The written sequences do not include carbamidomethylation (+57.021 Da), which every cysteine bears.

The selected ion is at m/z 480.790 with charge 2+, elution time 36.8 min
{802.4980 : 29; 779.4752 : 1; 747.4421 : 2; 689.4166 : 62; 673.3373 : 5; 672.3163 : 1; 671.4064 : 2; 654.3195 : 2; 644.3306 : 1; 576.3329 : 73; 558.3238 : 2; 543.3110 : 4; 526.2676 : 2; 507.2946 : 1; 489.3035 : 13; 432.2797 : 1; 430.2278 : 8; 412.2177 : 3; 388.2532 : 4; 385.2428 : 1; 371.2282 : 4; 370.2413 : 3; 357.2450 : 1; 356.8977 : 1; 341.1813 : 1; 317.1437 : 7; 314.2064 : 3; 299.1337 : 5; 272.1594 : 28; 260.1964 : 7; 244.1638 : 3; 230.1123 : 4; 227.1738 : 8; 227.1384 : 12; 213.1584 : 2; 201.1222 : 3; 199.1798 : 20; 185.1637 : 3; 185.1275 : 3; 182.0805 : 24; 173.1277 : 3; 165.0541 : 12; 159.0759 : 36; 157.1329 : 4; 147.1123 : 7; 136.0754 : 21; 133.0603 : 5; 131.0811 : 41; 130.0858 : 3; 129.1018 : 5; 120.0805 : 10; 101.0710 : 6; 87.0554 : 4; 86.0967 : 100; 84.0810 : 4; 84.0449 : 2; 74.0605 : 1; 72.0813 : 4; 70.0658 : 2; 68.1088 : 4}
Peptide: SALLSTQLK (99%)
Mods: none
Monoisotopic mass: 959.5651 Da
Matched intensity: 79%
Bond coverage: 7 of 8
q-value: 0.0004
Neutral mass: 959.565 Da
Explained peaks:
147.1123: y1
260.1964: y2
388.2532: y3
489.3035: y4
576.3329: y5
689.4166: y6
802.4980: y7
159.0759: b2
272.1594: b3
385.2428: b4
129.1018: y1-H2O
130.0858: y1-NH3
370.2413: y3-H2O
371.2282: y3-NH3
558.3238: y5-H2O
671.4064: y6-H2O
131.0811: a2
244.1638: a3
157.1329: internal AL-CO
173.1277: internal LS-CO
185.1275: internal AL
199.1798: internal LL-CO
201.1222: internal LS
227.1738: internal LL
230.1123: internal TQ
299.1337: internal STQ-H2O
314.2064: internal LLS
317.1437: internal STQ
430.2278: internal LSTQ
74.0605: Imm-T
84.0449: Imm-Q-NH3
84.0810: Imm-K-NH3
86.0967: Imm-L/I
101.0710: Imm-Q

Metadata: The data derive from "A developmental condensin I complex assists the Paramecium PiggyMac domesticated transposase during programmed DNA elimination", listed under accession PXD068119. This one is from Paramecium tetraurelia. The enzyme used for digestion was trypsin. The peptides were measured on timsTOF Pro 2.